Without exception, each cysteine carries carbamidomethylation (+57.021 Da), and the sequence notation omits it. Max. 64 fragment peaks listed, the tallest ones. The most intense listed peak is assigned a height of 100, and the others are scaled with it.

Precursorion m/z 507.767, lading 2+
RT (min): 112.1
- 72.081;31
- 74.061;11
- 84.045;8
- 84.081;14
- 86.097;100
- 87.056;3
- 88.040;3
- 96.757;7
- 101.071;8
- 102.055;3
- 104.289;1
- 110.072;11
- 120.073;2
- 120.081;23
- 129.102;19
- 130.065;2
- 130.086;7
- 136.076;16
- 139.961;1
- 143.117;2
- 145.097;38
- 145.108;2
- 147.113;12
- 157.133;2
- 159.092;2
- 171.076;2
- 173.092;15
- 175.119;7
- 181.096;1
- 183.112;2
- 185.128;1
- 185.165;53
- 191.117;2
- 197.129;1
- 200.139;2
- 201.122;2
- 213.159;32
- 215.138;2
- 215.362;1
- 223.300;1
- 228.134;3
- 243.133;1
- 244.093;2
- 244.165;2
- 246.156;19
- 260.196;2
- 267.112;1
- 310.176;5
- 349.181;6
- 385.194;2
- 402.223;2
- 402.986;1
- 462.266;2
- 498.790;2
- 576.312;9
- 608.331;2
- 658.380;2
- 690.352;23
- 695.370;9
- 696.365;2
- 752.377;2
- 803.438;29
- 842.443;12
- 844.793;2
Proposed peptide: TAFSNALYK
P(correct): 0.99
Not ruled out: -
PTMs: none
Calculated monoisotopic mass: 1013.5182 Da
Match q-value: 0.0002
Precursor neutral mass: 1013.519 Da
Residues the ladder does not order: T1-A2, S4-L7
Marked peaks:
mz,ion
74.061,a1
84.081,immonium K-NH3
86.097,immonium L/I
87.056,immonium N
120.081,immonium F
129.102,y1-H2O
130.086,y1-NH3
136.076,immonium Y
145.097,a2
147.113,y1
157.133,int(AL-CO)
173.092,b2
185.128,int(AL)
310.176,y2
695.370,y6
842.443,y7
Probably mixed in: LVINNLSSR, charge 2, m/z 508.30; its peaks: y1 175.119, b2 213.159, y3 349.181, y4 462.266, y5 576.312, y6 690.352, y7 803.438

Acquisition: Origin (species): Trichoplax sp. H2. Recorded for this sample: material: whole animals. Proteins were digested with trypsin. Acquisition details: instrument Q Exactive, fragmentation HCD.